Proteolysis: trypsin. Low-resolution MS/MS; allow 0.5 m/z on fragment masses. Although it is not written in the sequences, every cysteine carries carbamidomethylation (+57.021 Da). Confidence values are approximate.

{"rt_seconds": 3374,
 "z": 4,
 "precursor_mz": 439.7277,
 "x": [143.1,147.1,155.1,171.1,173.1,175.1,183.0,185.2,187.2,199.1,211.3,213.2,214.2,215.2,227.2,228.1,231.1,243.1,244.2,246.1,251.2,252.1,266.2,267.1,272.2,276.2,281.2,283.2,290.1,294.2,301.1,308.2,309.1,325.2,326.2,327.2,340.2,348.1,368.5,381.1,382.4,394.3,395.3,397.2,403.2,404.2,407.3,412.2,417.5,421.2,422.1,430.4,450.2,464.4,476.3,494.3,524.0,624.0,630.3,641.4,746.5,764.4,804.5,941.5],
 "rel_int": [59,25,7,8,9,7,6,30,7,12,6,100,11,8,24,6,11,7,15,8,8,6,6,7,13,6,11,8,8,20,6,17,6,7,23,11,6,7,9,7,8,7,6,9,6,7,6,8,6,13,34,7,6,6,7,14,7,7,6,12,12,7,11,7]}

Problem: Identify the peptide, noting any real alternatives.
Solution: {"GLECINKHYFSLFK": 0.99}

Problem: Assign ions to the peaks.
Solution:
y1 147.1
y2 294.2
y3 407.3
y4 494.3
y5 641.4
y6 804.5
y7 941.5
b2 171.1
y2-H2O 276.2
y4-H2O 476.3
a2 143.1
a3 272.2